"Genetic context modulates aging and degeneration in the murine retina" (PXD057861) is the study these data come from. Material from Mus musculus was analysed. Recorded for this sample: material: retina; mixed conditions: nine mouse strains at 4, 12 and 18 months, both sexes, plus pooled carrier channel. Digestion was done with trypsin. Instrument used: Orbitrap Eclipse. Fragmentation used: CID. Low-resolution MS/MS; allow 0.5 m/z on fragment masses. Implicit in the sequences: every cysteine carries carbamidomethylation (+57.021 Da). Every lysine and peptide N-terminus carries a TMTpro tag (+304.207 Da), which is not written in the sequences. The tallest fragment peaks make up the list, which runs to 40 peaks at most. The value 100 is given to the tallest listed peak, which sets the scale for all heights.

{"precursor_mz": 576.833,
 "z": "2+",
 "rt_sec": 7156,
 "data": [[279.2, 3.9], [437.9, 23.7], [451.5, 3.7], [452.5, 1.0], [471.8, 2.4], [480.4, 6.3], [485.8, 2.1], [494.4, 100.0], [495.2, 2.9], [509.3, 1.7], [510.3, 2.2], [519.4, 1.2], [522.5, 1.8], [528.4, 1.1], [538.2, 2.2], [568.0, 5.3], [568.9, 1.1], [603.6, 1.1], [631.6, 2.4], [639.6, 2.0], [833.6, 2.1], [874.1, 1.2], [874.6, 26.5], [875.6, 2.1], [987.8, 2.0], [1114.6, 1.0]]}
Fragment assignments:
y2 +IF: 279.2
b3 +INV: 631.6
b5 +NE: 874.6
b6 +I: 987.8
precursor-H2O++: 568.0
b5 iso1: 875.6
ID: INVNEIF
Reliability: fairly high
PTMs: only the fixed ones
Intensity explained: 21%
Bonds covered: 3 of 6
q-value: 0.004
Measured neutral mass: 1151.651 Da
Specificity: one end was not made by the enzyme
Stretches of unproven order: I1-V3, N4-E5